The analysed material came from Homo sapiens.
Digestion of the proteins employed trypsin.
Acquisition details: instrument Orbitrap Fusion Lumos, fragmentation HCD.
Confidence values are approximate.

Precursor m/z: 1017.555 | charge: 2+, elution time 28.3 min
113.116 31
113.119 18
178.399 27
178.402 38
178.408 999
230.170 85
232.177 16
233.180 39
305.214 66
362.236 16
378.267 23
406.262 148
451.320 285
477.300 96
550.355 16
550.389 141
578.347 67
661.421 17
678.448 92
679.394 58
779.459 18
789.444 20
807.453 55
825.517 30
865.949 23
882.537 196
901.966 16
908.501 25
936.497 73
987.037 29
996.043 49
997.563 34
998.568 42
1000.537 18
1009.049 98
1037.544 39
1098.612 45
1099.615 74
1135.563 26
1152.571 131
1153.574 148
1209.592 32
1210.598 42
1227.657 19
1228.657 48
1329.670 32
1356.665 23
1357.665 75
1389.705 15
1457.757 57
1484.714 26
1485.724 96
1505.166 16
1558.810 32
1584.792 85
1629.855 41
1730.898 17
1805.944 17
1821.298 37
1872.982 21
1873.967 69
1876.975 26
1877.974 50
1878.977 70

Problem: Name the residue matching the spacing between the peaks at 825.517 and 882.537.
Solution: With a residue mass of 57.021, glycine (G) matches the gap of 57.020.

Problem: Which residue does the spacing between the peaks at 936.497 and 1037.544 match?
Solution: Gap: 101.047 | Match: threonine (T) | Residue mass: 101.048

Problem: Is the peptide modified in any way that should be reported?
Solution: Yes, the peptide bears a TMTpro tag on the N-terminus and a TMTpro tag on K13.

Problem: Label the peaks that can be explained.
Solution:
451.32 → y1 +K(tmtpro)
550.39 → y2 +V
678.45 → y3 +Q
825.52 → y4 +F
882.54 → y5 +G
997.56 → y6 +D
1098.61 → y7 +T
1227.66 → y8 +E
406.26 → b1 +(tmtpro)-T
477.30 → b2 +A
578.35 → b3 +T
679.39 → b4 +T
807.45 → b5 +Q
936.50 → b6 +E
1037.54 → b7 +T
1152.57 → b8 +D
1209.59 → b9 +G
1356.67 → b10 +F
1484.71 → b11 +Q
661.42 → y3-NH3
789.44 → b5-H2O
378.27 → a1
550.36 → a3
779.46 → a5
908.50 → a6
1009.05 → parent-NH3++
305.21 → whole tag
998.57 → y6 isotope
1153.57 → b8 isotope
1210.60 → b9 isotope

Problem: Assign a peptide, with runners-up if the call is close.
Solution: (tmtpro)-TATTQETDGFQVK(tmtpro), 0.99

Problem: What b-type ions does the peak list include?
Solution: b1, b2, b3, b4, b5, b6, b7, b8, b9, b10 and b11.

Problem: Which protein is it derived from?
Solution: SWI/SNF-related matrix-associated actin-dependent regulator of chromatin subfamily D member 1 (SMARCD1, Q96GM5), residues 261 to 273.

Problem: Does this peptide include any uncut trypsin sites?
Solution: Missed sites: 0.

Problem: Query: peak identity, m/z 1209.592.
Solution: That's b9 at m/z 1209.592, in other words the first 9 residues (TATTQETDG), charge 1+.